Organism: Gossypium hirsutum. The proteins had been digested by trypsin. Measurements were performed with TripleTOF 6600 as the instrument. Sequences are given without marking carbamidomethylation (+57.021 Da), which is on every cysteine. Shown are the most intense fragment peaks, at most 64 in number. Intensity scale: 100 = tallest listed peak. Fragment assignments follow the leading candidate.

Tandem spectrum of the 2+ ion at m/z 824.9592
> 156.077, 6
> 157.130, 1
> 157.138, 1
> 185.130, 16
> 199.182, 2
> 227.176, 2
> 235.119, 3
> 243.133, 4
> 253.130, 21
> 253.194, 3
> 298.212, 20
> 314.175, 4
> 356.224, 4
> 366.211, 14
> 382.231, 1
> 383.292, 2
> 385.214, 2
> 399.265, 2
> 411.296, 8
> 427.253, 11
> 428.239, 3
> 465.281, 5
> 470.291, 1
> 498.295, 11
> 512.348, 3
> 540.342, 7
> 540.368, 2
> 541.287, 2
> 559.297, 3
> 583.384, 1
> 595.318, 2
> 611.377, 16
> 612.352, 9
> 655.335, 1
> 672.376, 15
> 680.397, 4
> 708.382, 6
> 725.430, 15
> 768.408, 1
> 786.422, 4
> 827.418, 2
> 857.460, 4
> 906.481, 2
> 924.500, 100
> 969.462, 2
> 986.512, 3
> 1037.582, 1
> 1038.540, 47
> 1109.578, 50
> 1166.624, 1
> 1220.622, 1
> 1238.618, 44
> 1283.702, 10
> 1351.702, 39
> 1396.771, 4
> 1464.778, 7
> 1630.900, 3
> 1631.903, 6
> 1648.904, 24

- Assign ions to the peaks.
  m/z 156.08: y1 +H
m/z 253.13: y2 +P
m/z 366.21: y3 +L
m/z 465.28: y4 +V
m/z 612.35: y5 +F
m/z 924.50: y8 +PNT
m/z 1038.54: y9 +N
m/z 1109.58: y10 +A
m/z 1238.62: y11 +E
m/z 1351.70: y12 +L
m/z 1464.78: y13 +I
m/z 768.41: y14^2+ +A
m/z 185.13: b2 +IA
m/z 298.21: b3 +I
m/z 411.30: b4 +L
m/z 540.34: b5 +E
m/z 611.38: b6 +A
m/z 725.43: b7 +N
m/z 1037.58: b10 +PNT
m/z 1283.70: b12 +FV
m/z 1396.77: b13 +L
m/z 235.12: y2-H2O
m/z 906.48: y8-H2O
m/z 1220.62: y11-H2O
m/z 708.38: b7-NH3
m/z 1166.62: b11-H2O
m/z 512.35: a5
m/z 583.38: a6
m/z 1648.90: precursor
m/z 199.18: int. IL-CO
m/z 227.18: int. IL
m/z 243.13: int. LE
m/z 427.25: int. AILE
m/z 672.38: int. PNTFVL

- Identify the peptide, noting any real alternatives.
  IAILEANPNTFVLPH
Confidence: 0.99

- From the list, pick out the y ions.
  y1, y2, y3, y4, y5, y8, y9, y10, y11, y12, y13 and y14.

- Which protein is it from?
  Vicilin GC72-A (P09799), residues 222 to 236 (other genes whose proteins hold it: 4).

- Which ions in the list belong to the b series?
  b2, b3, b4, b5, b6, b7, b10, b12 and b13.

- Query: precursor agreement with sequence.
  The expected m/z is 824.9565, making the error +3.3 ppm.